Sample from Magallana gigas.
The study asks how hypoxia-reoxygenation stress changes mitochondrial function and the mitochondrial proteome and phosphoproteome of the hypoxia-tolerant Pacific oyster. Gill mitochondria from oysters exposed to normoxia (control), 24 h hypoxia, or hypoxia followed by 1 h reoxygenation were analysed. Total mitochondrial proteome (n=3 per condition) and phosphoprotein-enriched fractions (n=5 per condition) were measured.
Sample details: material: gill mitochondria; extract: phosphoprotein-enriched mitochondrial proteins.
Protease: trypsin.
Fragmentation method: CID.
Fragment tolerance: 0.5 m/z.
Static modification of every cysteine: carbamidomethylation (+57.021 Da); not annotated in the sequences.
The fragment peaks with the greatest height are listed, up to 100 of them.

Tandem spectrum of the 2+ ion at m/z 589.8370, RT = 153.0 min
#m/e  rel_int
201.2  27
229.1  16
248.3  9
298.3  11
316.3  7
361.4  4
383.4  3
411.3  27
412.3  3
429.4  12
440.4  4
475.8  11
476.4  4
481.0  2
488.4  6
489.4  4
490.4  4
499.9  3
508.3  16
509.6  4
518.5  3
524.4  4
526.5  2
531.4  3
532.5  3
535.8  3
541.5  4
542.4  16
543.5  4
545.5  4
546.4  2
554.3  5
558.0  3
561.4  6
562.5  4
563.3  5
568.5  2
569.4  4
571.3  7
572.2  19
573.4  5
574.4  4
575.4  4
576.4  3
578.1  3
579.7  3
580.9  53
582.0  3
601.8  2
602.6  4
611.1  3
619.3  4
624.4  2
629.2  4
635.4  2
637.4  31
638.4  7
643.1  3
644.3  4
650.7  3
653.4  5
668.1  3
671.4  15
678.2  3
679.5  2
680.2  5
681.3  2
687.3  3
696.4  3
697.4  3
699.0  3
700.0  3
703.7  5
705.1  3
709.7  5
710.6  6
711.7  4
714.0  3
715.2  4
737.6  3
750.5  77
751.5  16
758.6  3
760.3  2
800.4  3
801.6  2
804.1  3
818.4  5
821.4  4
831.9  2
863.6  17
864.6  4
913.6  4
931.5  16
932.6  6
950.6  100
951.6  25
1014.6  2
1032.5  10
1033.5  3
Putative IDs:
#1 DISILEFLTK: 99%
Mods: none
Formula: C55H91N11O17
Calculated monoisotopic mass: 1177.6594 Da
Mass error: +0.0 ppm
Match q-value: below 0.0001
Taxon: Magallana gigas
Measured neutral mass: 1177.659 Da
Stretches of unproven order: D1-I2
Labelled peaks: {"201.2": "a2", "229.1": "b2", "248.3": "y2", "298.3": "b3-H2O", "361.4": "y3", "411.3": "b4-H2O", "412.3": "b4-H2O iso1", "429.4": "b4", "475.8": "y8^2", "490.4": "y4-H2O", "508.3": "y4", "524.4": "b5-H2O", "542.4": "b5", "543.5": "b5 iso1", "580.9": "parent-H2O^2", "637.4": "y5", "638.4": "y5 iso1", "653.4": "b6-H2O", "671.4": "b6", "750.5": "y6", "751.5": "y6 iso1", "800.4": "b7-H2O", "818.4": "b7", "863.6": "y7", "864.6": "y7 iso1", "913.6": "b8-H2O", "931.5": "b8", "950.6": "y8", "951.6": "y8 iso1", "1014.6": "b9-H2O", "1032.5": "b9", "1033.5": "b9 iso1"}